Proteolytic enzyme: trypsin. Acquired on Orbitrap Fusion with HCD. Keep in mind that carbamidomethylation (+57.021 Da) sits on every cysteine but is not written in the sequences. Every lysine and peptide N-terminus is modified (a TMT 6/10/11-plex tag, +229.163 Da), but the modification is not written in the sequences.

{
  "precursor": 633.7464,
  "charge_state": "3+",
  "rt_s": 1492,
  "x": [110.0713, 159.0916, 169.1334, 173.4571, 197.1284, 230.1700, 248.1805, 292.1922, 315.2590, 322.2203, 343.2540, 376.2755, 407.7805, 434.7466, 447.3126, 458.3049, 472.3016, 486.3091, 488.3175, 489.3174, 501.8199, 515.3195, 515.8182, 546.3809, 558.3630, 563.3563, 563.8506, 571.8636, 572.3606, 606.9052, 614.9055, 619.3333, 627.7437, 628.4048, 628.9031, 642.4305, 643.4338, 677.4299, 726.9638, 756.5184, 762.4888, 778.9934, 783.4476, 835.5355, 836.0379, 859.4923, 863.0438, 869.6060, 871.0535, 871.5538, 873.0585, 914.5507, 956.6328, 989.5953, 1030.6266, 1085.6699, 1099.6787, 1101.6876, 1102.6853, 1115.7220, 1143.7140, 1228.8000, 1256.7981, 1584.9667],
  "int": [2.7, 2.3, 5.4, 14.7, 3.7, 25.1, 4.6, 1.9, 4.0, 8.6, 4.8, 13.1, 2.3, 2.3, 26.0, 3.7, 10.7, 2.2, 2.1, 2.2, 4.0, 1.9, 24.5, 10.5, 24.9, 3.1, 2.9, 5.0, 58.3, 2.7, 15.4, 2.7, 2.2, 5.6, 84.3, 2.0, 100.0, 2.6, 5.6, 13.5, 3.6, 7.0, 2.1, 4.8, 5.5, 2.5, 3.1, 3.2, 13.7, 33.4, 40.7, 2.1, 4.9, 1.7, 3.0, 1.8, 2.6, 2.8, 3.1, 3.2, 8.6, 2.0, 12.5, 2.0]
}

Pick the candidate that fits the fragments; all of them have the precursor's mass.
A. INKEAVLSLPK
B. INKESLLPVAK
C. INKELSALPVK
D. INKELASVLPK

INKESLLPVAK (B). Looking at matched b and y ions, we get 8 for A, 22 for B, 11 for C and 8 for D.

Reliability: 99%
Labelled peaks: internal-PV-CO at 169.13 | internal-PV at 197.13 | whole tag at 230.17 | a1 at 315.26 | y4^2 at 322.22 | b1 at 343.25 | y1 at 376.28 | b3^2 at 407.78 | y2 at 447.31 | b4^2 at 472.30 | b5^2 at 515.82 | y3 at 546.38 | b6-H2O^2 at 563.36 | b6-NH3^2 at 563.85 | b6^2 at 572.36 | p-H2O^3 at 627.74 | b7^2 at 628.90 | y4 at 643.43 | b8^2 at 677.43 | b9^2 at 726.96 | y5 at 756.52 | b10^2 at 762.49 | y10^2 at 778.99 | y6 at 869.61 | y7 at 956.63 | b5 at 1030.63 | y8 at 1085.67 | a6 at 1115.72 | b6 at 1143.71 | a7 at 1228.80 | b7 at 1256.80